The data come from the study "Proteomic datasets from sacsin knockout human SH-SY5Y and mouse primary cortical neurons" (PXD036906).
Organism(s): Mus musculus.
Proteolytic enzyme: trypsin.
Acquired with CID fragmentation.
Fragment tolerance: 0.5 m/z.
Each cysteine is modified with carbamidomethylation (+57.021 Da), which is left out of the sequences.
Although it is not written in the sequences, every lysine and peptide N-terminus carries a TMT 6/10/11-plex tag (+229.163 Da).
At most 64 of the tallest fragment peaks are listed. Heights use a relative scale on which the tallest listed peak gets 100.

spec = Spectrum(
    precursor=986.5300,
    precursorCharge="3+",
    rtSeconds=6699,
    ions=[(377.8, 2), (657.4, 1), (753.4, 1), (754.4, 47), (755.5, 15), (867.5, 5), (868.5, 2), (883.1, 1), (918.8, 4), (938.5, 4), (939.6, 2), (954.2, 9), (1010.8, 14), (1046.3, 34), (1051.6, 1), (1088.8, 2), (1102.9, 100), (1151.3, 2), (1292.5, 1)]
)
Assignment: HGPDTFFNFPGCSAAAIALPPIAK, probable
Modified residues: only the fixed ones
Molecular formula: C132[13C]8H211N31[15N]2O35S
Precursor error: +0.2 ppm
Bond coverage: 7 of 23
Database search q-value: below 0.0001
From protein: Neurobeachin (Nbea, Q9EPN1)
Protein positions: 217-240
Precursor neutral mass: 2956.568 Da
Residues whose order the peaks leave open: H1-F9, P10-A15, P21-K24
Fragment annotation: b19++ at 1102.9, y5+ at 754.4, b18++ at 1046.3, y5+ isotope at 755.5, b17++ at 1010.8, b16++ at 954.2, y6+ at 867.5, y7+ at 938.5, b15++ at 918.8, y6+ isotope at 868.5, y7+ isotope at 939.6, y8+ at 1051.6, y4+ at 657.4, b9+ at 1292.5